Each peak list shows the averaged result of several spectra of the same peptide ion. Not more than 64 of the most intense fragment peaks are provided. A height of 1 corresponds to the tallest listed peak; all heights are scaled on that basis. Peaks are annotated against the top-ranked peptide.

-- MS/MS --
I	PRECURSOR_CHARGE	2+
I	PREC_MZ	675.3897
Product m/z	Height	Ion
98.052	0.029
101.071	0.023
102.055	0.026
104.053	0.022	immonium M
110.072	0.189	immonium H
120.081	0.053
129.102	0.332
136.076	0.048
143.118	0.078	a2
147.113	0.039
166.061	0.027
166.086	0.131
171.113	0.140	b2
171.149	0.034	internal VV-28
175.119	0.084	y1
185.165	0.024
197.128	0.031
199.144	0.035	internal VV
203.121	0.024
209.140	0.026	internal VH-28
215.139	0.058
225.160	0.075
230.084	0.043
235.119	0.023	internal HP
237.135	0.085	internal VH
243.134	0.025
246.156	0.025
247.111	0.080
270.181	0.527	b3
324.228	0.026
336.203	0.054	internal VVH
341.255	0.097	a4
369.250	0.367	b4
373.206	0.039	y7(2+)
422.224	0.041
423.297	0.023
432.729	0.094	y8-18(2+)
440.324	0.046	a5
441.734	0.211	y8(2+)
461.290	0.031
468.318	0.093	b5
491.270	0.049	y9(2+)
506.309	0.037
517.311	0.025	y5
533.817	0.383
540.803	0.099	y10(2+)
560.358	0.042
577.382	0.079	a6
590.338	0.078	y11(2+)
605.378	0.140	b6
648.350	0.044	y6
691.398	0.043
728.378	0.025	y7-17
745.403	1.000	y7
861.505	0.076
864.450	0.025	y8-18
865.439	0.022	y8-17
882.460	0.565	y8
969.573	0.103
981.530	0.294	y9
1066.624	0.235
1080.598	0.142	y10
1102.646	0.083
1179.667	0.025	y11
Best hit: GLVVVHPMTALGR
Assignment confidence: very strong, 99%
Other candidates: nothing close
Modifications: none | Explained intensity: 69% | Backbone bonds with an ion: 8 of 12 | From protein: Uncharacterized protein YibL (yibL, P0ADK8) | Location: 93-105 | Organism: Escherichia coli

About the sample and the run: Organism(s): Escherichia coli. Tandem mass spectra were obtained by HCD.